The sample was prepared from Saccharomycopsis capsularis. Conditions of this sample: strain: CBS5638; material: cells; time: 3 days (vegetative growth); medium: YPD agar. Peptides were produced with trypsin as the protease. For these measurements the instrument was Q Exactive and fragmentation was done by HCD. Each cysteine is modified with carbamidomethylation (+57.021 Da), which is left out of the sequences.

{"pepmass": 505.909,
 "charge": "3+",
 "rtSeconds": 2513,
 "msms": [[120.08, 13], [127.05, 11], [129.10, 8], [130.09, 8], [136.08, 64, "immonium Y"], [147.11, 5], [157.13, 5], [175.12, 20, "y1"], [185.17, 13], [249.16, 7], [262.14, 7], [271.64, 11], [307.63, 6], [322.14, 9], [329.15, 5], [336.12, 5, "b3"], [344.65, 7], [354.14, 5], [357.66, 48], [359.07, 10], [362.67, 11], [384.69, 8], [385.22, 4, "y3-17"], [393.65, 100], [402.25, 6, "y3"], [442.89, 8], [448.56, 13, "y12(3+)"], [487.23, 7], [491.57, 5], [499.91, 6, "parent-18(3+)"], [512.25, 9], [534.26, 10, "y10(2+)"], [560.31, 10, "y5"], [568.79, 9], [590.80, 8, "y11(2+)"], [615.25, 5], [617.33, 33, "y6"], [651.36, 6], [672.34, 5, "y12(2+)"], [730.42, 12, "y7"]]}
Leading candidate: GDYLAIDLGGTNLR and a calcium ion in place of two protons (+37.947 Da), position not fixed by the fragments (confidence 0.90)
Protein: Phosphotransferase (DASC09_051840, A0AAV5QTM5) | Neutral mass: 1514.705 Da